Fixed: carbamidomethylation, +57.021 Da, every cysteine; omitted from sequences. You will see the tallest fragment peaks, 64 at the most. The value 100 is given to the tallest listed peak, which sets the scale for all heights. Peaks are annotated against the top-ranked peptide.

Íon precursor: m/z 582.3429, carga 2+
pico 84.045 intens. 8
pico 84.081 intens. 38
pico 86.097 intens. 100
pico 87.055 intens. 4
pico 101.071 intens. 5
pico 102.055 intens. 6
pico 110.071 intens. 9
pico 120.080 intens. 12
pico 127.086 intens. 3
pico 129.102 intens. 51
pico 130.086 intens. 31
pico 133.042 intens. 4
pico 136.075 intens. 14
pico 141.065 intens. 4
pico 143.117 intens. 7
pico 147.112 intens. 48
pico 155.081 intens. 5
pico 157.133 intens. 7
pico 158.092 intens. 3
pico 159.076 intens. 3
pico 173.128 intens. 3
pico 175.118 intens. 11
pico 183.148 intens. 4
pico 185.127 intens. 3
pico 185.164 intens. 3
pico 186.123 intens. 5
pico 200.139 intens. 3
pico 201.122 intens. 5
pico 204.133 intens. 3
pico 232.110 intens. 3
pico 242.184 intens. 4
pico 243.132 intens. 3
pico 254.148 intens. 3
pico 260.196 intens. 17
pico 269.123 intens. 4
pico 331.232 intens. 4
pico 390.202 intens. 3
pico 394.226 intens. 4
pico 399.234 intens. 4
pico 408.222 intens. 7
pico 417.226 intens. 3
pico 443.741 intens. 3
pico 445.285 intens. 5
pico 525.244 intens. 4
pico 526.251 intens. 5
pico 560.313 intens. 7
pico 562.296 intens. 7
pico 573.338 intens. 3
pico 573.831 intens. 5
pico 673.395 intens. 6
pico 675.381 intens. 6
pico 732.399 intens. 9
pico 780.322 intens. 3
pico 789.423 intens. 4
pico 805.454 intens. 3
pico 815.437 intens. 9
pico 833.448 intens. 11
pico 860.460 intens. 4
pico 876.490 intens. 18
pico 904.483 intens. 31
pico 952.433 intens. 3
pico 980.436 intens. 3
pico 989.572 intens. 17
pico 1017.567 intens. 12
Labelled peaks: 147.112 is y1 +K; 260.196 is y2 +L; 331.232 is y3 +A; 399.234 is b3 +RLE; 562.296 is b4 +Y; 675.381 is b5 +L; 732.399 is b6 +G; 833.448 is b7 +T; 417.226 is b7++; 904.483 is b8 +A; 1017.567 is b9 +L; 129.102 is y1-H2O; 130.086 is y1-NH3; 242.184 is y2-H2O; 815.437 is b7-H2O; 408.222 is b7-H2O++; 443.741 is b8-H2O++; 805.454 is a7; 876.490 is a8; 989.572 is a9; 573.338 is parent-H2O++; 573.831 is parent-NH3++; 141.065 is GT-H2O internal; 157.133 is AL-CO internal; 159.076 is GT internal; 185.127 is AL internal; 243.132 is LE internal; 84.045 is immonium E-H2O; 84.081 is immonium K-NH3; 86.097 is immonium L/I; 102.055 is immonium E; 136.075 is immonium Y
Candidate: RLEYLGTALK (almost certain, 99%)
PTMs: none
Molecular formula: C53H90N14O15
Precursor mass error: +0.2 ppm
Cleavages seen: 7 of 9
Observed mass: 1162.671 Da
Stretches of unproven order: R1-E3

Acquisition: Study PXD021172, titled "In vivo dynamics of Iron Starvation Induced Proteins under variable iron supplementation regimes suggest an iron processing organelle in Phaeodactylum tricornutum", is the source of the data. Biological source: Phaeodactylum tricornutum. Sample conditions: material: cells. Digestion: trypsin. Instrument = Q Exactive Plus.